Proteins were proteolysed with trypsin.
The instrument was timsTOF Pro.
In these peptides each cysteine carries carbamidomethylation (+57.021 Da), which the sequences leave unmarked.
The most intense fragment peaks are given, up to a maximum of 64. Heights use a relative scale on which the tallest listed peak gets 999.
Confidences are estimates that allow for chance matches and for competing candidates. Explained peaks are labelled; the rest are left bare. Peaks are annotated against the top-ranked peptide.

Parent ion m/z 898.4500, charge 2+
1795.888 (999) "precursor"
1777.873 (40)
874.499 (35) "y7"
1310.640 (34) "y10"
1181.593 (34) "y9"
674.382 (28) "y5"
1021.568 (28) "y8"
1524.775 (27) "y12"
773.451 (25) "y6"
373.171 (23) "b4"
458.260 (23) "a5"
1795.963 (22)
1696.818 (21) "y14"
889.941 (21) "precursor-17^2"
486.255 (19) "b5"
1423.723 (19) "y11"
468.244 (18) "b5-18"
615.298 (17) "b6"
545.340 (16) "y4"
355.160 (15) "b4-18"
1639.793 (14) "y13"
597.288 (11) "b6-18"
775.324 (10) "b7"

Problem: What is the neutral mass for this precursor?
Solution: The m/z less the proton mass (1.00728), all multiplied by 2, is 1794.885 Da.

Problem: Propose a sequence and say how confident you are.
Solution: VGDTIECFTVEEIKR 99%

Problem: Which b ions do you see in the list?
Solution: b4, b5, b6 and b7.